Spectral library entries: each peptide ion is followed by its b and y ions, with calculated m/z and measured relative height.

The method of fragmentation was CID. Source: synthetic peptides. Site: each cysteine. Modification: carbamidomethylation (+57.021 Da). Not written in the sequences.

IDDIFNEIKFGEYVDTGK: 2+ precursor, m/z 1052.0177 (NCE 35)
305.182/12.0% y3
344.145/11.0% b3
420.209/18.0% y4
457.229/4.0% b4
508.240/1.0% y9^2
519.277/8.0% y5
572.288/2.0% y10^2
604.298/3.0% b5
618.319/2.0% b10^2
628.830/2.0% y11^2
646.830/1.0% b11^2
682.341/26.0% y6
718.341/5.0% b6
750.372/9.0% y13^2
792.883/1.0% b13^2
811.383/11.0% y7
823.907/32.0% y14^2
842.417/2.0% b14^2
847.383/27.0% b7
868.405/58.0% y8
880.449/59.0% y15^2
899.930/3.0% b15^2
937.962/56.0% y16^2
950.454/5.0% b16^2
960.467/22.0% b8
978.965/8.0% b17^2
995.476/7.0% y17^2
1015.473/100.0% y9
1088.562/3.0% b9
1143.568/84.0% y10
1235.631/26.0% b10
1256.652/46.0% y11
1292.652/5.0% b11
1385.695/21.0% y12
1421.695/14.0% b12
1499.738/28.0% y13
1584.758/5.0% b13
1646.806/19.0% y14
1683.826/11.0% b14
1798.853/33.0% b15
1899.901/3.0% b16
1956.923/2.0% b17

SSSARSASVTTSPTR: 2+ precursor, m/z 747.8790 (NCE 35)
333.140/5.3% b4
367.675/5.3% b8^2
373.219/21.3% y3
424.727/2.7% y8^2
460.251/24.0% y4
489.242/29.3% b5
503.762/1.3% y10^2
561.299/22.7% y5
576.274/9.3% b6
581.812/5.3% y11^2
610.299/2.7% b13^2
617.331/18.7% y12^2
647.311/10.7% b7
660.823/13.3% b14^2
662.347/56.0% y6
704.363/6.7% y14^2
734.343/12.0% b8
761.415/22.7% y7
833.411/22.7% b9
848.447/45.3% y8
919.484/45.3% y9
934.459/18.7% b10
1006.516/100.0% y10
1035.506/22.7% b11
1122.539/53.3% b12
1219.591/1.3% b13
1320.687/13.3% y13

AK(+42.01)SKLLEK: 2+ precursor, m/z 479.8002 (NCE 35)
147.113/11.0% y1
229.142/4.0% b4^2
242.150/28.0% b2
276.155/13.0% y2
285.684/7.0% b5^2
329.182/8.0% b3
342.226/2.0% b6^2
359.229/3.0% y6^2
389.239/18.0% y3
406.747/6.0% b7^2
444.282/26.0% y7^2
457.277/16.0% b4
502.324/11.0% y4
570.361/16.0% b5
630.419/13.0% y5
683.445/23.0% b6
717.451/100.0% y6
812.488/45.0% b7

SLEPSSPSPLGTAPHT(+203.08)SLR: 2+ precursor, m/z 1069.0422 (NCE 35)
375.235/1.0% y3
601.283/3.0% b6
679.362/1.0% y4
768.904/3.0% y13^2
785.368/3.0% b8
812.420/2.0% y14^2
904.463/33.0% y16^2
913.474/11.0% y6
968.984/100.0% y17^2
981.986/3.0% b18^2
984.511/4.0% y7
995.504/3.0% b10
1052.526/2.0% b11
1142.580/4.0% y9
1153.573/2.0% b12
1224.611/7.0% b13
1352.717/5.0% y11
1458.722/2.0% b15
1536.802/7.0% y13

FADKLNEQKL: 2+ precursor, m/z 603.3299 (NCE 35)
219.113/16.0% b2
260.197/28.0% y2
316.174/2.0% y5^2
334.140/16.0% b3
372.716/2.0% y6^2
388.255/20.0% y3
409.706/3.0% b7^2
436.764/23.0% y7^2
462.235/25.0% b4
473.735/8.0% b8^2
494.277/60.0% y8^2
517.298/11.0% y4
529.796/72.0% y9^2
537.783/37.0% b9^2
575.319/39.0% b5
631.341/41.0% y5
689.362/31.0% b6
744.425/49.0% y6
818.404/79.0% b7
872.520/23.0% y7
946.463/100.0% b8
987.547/27.0% y8
1058.584/3.0% y9
1074.558/5.0% b9

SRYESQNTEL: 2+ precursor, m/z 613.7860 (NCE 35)
244.140/4.0% b2
261.145/5.0% y2
362.192/4.0% y3
407.204/2.0% b3
476.235/8.0% y4
483.717/9.0% b8^2
536.246/15.0% b4
548.239/100.0% b9^2
623.278/3.0% b5
691.326/8.0% y6
751.337/15.0% b6
820.368/1.0% y7
865.380/13.0% b7
966.428/24.0% b8
983.432/5.0% y8
1095.470/8.0% b9

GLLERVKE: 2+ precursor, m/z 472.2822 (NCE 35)
148.060/8.0% y1
171.113/18.0% b2
276.155/14.0% y2
284.197/10.0% b3
285.174/2.0% b5^2
330.687/2.0% y5^2
375.224/6.0% y3
387.229/100.0% y6^2
398.756/15.0% b7^2
413.239/4.0% b4
443.771/15.0% y7^2
531.325/26.0% y4
569.341/16.0% b5
660.367/54.0% y5
668.409/48.0% b6
773.452/58.0% y6
796.504/31.0% b7

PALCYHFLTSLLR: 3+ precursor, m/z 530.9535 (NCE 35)
169.097/6.0% b2
175.119/1.0% y1
282.181/2.0% b3
288.203/1.0% y2
371.671/27.0% b6^2
401.287/3.0% y3
425.263/1.0% y7^2
442.212/2.0% b4
445.205/22.0% b7^2
488.319/19.0% y4
493.793/6.0% y8^2
501.747/7.0% b8^2
552.271/3.0% b9^2
575.324/6.0% y9^2
589.367/35.0% y5
595.787/1.0% b10^2
605.275/2.0% b5
655.340/21.0% y10^2
702.451/31.0% y6
711.882/100.0% y11^2
742.334/15.0% b6
747.400/63.0% y12^2
849.519/17.0% y7
889.403/4.0% b7
986.578/3.0% y8
1149.641/1.0% y9